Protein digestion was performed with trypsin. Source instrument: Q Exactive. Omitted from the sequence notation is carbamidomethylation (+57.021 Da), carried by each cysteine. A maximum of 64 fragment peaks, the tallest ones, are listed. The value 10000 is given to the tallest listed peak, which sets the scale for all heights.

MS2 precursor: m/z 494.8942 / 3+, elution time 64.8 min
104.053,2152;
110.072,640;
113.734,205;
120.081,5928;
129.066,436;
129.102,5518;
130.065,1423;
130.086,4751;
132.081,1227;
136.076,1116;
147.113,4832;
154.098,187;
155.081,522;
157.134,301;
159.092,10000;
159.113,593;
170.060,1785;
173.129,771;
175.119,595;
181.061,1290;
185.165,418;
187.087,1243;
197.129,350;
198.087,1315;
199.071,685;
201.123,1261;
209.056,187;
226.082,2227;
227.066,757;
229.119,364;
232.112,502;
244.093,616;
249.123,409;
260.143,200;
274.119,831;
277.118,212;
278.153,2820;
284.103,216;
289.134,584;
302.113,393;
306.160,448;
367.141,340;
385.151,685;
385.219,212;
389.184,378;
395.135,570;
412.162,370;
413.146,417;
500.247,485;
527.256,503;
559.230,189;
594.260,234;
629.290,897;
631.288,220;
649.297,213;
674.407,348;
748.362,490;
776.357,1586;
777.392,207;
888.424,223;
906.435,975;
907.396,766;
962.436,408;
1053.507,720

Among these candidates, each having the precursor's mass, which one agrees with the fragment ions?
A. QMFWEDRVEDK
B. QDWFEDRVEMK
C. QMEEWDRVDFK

Chosen: B (QDWFEDRVEMK).

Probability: 99%
Explained peaks:
ion	m/z
imm M	104.053
imm F	120.081
y1-H2O	129.102
y1-NH3	130.086
y1	147.113
imm W	159.092
internal VE-CO	201.123
b2-H2O	226.082
b2-NH3	227.066
internal VE	229.119
b2	244.093
internal FE-CO	249.123
y2-H2O	260.143
internal DW-CO	274.119
internal FE	277.118
y2	278.153
internal DW	302.113
internal RVE	385.219
y3-H2O	389.184
b3-H2O	412.162
b3-NH3	413.146
internal EDRV	500.247
y8(2+)	527.256
b4-H2O	559.230
b9-H2O(2+)	594.260
y6	777.392
y7-H2O	888.424
y7	906.435
y8	1053.507